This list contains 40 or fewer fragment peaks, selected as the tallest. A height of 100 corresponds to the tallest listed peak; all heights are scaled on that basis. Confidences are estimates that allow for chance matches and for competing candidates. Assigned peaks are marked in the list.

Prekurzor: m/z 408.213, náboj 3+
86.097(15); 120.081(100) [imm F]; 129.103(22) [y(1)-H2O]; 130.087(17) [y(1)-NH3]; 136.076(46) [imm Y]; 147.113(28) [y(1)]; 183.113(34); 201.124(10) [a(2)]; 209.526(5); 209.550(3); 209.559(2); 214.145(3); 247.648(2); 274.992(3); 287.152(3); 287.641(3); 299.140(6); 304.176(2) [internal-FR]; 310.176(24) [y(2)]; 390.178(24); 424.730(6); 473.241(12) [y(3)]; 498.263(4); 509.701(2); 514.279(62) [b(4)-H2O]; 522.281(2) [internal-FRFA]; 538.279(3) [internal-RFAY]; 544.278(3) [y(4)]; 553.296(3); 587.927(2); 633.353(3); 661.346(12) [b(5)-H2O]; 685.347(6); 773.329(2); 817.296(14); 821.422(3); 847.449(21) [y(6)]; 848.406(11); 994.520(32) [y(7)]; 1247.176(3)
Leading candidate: EVFRFAYYK (confidence 99%)
Cleavages seen: 6 of 8; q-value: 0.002; Taxon: Homo sapiens; Precursor neutral mass: 1221.617 Da

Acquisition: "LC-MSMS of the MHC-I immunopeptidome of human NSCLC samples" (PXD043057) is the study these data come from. In terms of species, the sample is from Homo sapiens. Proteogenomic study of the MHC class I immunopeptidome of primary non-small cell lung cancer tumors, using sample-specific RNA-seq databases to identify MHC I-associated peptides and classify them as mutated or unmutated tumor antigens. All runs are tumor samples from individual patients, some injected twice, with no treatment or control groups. Conditions of this sample: material: lung tumor tissue; clinical group: non-small cell lung carcinoma; extract: MHC class I immunoprecipitation (W6/32), eluted peptides. The peptides were analyzed without enzymatic digestion. Run on orbitrap.